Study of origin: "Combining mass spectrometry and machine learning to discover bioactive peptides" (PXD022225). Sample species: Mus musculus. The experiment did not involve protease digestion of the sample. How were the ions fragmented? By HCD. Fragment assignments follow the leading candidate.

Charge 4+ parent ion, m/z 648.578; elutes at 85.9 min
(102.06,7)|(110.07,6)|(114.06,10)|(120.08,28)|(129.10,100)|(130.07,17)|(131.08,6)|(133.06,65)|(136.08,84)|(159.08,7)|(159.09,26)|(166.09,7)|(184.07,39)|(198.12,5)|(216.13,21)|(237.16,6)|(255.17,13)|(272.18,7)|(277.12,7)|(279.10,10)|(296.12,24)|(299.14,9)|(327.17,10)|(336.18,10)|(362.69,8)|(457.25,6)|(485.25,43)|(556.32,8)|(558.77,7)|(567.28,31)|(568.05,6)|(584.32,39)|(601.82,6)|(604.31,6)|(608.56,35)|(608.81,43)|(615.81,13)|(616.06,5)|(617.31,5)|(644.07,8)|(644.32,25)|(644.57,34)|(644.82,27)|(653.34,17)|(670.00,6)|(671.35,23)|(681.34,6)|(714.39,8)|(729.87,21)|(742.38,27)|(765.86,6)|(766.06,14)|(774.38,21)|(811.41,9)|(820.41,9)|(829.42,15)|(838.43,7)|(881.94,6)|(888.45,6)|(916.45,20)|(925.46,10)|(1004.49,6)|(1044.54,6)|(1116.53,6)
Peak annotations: 133.06 y1 +N | 296.12 y2 +Y | 567.28 y8++ | 681.34 y10++ +LD | 774.38 y11++ +W | 838.43 y12++ +K | 881.94 y13++ +S | 925.46 y14++ +S | 617.31 y14+++ | 1004.49 y16++ +SA | 670.00 y16+++ | 114.06 b1 +(+42.01)-A | 485.25 b5 | 584.32 b6 +V | 671.35 b7 +S | 336.18 b7++ | 742.38 b8 +A | 829.42 b9 +S | 916.45 b10 +S | 1044.54 b11 +K | 615.81 b12++ +W | 729.87 b14++ +LD | 766.06 b20+++ | 820.41 b21+++ +Y | 279.10 y2-NH3 | 1116.53 y8-NH3 | 558.77 y8-NH3++ | 765.86 y11-NH3++ | 653.34 b7-H2O | 362.69 b8-H2O++ | 811.41 b9-H2O | 457.25 a5 | 556.32 a6 | 714.39 a8 | 888.45 a10 | 644.07 precursor-H2O++++ | 644.32 precursor-NH3++++ | 131.08 internal SA-CO | 159.08 internal SA | 198.12 internal SK-H2O | 216.13 internal SK | 120.08 imm. F | 136.08 imm. Y | 159.09 imm. W | 644.57 precursor-NH3++++ M+1 | 644.82 precursor-NH3++++ M+2
First choice: (+42.01)-AGRSAVSASSKWLDGFRKWYYN - confident, 99%
PTMs: acetylation on the N-terminus
Elemental formula: C119H171N33O33
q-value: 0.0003
Protein match: Cytochrome b-c1 complex subunit 7 (Uqcrb, Q9D855)
Species: Mus musculus
Neutral mass: 2590.283 Da
Order not fixed by the main ion series: G2-A5, L13-D14, G15-Y20